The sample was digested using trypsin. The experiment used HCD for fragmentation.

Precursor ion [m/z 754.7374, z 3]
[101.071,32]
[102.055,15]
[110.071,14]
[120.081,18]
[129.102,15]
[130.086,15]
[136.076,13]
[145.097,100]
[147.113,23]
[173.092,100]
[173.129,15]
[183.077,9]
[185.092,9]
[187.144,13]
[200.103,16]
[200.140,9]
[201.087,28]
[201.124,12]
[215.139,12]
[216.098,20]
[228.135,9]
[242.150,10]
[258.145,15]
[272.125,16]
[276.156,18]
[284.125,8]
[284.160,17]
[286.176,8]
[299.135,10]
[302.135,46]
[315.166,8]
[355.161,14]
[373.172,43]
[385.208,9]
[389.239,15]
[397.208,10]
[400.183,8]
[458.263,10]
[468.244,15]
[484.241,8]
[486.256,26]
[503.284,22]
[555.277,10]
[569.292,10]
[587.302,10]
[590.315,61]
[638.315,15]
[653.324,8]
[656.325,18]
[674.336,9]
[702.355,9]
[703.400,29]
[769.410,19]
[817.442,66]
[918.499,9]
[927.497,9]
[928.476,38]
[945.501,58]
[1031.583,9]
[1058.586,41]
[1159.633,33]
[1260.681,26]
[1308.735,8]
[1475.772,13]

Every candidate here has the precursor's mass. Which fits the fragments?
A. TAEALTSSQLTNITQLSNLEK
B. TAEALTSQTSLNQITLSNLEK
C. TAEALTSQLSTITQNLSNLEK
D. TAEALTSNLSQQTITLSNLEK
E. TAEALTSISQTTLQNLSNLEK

E, peptide TAEALTSISQTTLQNLSNLEK. Series b and y, matched ions: 15 for A, 14 for B, 16 for C, 13 for D and 18 for E.

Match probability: 99%
Fragment ions:
y1	147.113
y2	276.156
y3	389.239
y4	503.284
y5	590.315
y6	703.400
y7	817.442
y8	945.501
y9	1058.586
y10	1159.633
y11	1260.681
y13	1475.772
b2	173.092
b3	302.135
b4	373.172
b5	486.256
b6	587.302
b7	674.336
y1-H2O	129.102
y1-NH3	130.086
y2-H2O	258.145
y8-H2O	927.497
y8-NH3	928.476
b3-H2O	284.125
b4-H2O	355.161
b5-H2O	468.244
b6-H2O	569.292
b7-H2O	656.325
b8-H2O	769.410
a2	145.097
a5	458.263
int. SI-CO	173.129
int. AE-H2O	183.077
int. LT-CO	187.144
int. NL-CO	200.140
int. AE	201.087
int. SI	201.124
int. LT	215.139
int. SQ	216.098
int. NL	228.135
int. LQ	242.150
int. AEA	272.125
int. ALT	286.176
int. NLS	315.166
int. AEAL	385.208
Imm-Q	101.071
Imm-E	102.055